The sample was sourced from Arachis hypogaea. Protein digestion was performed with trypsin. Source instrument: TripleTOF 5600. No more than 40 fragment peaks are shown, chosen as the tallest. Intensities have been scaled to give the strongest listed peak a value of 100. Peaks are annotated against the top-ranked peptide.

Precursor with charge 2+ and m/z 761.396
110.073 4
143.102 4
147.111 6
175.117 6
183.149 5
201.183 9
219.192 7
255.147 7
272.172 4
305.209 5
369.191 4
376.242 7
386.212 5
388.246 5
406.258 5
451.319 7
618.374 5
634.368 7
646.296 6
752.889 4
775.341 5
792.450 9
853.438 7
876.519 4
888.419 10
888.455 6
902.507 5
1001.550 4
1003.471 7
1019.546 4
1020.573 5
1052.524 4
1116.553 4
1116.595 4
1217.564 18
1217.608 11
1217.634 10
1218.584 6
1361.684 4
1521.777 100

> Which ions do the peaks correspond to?
- 175.117: y1
- 272.172: y2
- 386.212: y3
- 646.296: y5
- 775.341: y6
- 888.419: y7
- 1116.553: y9
- 406.258: b1
- 634.368: b3
- 255.147: y2-17
- 369.191: y3-17
- 752.889: precursor-17^2
- 1521.777: precursor
- 305.209: cleaved tag

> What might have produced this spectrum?
(+304.21)-TLDIEMENPR
Est. probability: 0.99
Runners-up: none close

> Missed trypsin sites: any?
No missed sites.

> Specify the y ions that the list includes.
y1, y2, y3, y5, y6, y7 and y9.

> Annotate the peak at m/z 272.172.
Assignment for m/z 272.172: y2, i.e. the last 2 residues (PR), charge 1+.

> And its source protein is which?
BSD domain-containing protein (Ahy_B04g069127, A0A444ZBT0), residues 334 to 343.